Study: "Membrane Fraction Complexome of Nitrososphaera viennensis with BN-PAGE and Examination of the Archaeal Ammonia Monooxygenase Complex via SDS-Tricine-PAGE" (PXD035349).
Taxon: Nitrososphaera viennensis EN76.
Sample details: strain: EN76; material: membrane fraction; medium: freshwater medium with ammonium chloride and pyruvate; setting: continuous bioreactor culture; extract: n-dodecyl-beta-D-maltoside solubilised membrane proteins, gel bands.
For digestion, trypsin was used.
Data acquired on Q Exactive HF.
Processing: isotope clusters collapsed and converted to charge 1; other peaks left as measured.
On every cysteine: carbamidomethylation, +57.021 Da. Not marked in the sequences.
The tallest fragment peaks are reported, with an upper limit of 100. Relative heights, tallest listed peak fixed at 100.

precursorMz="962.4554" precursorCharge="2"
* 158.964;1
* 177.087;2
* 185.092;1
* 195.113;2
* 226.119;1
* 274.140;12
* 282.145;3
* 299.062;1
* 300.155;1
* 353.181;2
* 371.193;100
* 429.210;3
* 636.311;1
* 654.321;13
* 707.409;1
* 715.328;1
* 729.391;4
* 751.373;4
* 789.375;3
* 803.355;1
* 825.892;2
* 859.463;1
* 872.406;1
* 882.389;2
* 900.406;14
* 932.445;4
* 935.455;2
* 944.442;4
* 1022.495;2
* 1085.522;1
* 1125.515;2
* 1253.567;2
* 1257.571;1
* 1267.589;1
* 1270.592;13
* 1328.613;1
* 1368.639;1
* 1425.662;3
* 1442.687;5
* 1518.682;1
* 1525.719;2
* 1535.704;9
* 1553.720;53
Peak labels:
  177.087 y2 +SA
  274.140 y3 +P
  371.193 y4 +P
  1270.592 y14
  429.210 b5
  654.321 b7 +PQ
  751.373 b8 +P
  935.455 b10 +PS
  1022.495 b11 +S
  1267.589 b14 +GTS
  1368.639 b15 +T
  1425.662 b16 +G
  1553.720 b17 +Q
  825.892 b18(2+) +P
  353.181 y4-18
  1253.567 y14-17
  226.119 b3-17
  636.311 b7-18
  1535.704 b17-18
  1525.719 a17
  185.092 int(PS)
  195.113 int(PP)
  282.145 int(PPS)
What it could be:
1) GKGDAPQPPSSGTSTGQPPSA (confidence 0.99)
PTMs: none; Molecular formula: C79H126N24O32; Precursor mass error: -0.4 ppm; Matched intensity: 82%; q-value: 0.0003; Source protein: Putative signal peptidase I (NVIE_017480, A0A060HR70); Location: 168-188; Organism: Nitrososphaera viennensis; Measured neutral mass: 1922.896 Da